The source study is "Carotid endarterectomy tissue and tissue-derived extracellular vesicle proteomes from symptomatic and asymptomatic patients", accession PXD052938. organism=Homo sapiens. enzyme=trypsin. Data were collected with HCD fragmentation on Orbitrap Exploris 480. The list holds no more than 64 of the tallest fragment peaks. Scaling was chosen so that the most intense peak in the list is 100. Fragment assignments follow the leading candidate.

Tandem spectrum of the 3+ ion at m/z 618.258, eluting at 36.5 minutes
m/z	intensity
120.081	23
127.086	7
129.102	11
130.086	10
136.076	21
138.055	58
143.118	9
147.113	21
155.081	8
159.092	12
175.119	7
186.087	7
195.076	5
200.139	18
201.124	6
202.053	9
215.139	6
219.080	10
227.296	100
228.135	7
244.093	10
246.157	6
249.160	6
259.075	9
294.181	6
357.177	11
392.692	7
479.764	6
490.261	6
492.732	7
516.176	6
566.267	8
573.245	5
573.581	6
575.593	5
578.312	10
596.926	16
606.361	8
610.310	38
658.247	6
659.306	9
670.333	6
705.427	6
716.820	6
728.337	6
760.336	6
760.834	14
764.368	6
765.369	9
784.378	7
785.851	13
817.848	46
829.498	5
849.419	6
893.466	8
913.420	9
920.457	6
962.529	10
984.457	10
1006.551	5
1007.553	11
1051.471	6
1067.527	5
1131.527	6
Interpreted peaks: 147.11 (y1 +K) | 670.33 (y5) | 784.38 (y6 +N) | 392.69 (y6++) | 913.42 (y7 +E) | 984.46 (y8 +A) | 492.73 (y8++) | 1131.53 (y9 +F) | 566.27 (y9++) | 659.31 (y10++ +W) | 716.82 (y11++ +D) | 760.34 (y12++ +S) | 817.85 (y13++ +D) | 219.08 (b2 +AM(+15.99)) | 129.10 (y1-H2O) | 130.09 (y1-NH3) | 849.42 (y7-CH4SO) | 920.46 (y8-CH4SO) | 1067.53 (y9-CH4SO) | 728.34 (y12-CH4SO++) | 785.85 (y13-CH4SO++) | 155.08 (b2-CH4SO) | 658.25 (b6-CH4SO) | 596.93 (precursor-CH4SO+++) | 120.08 (immonium F) | 136.08 (immonium Y) | 159.09 (immonium W)
Assignment: AM(+15.99)DSDWFAENYM(+15.99)GRK [very strong]
Mods: oxidation on M2 and oxidation on M12
Molecular formula: C79H113N21O27S2
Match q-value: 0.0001
Organism: Homo sapiens
Measured neutral mass: 1851.752 Da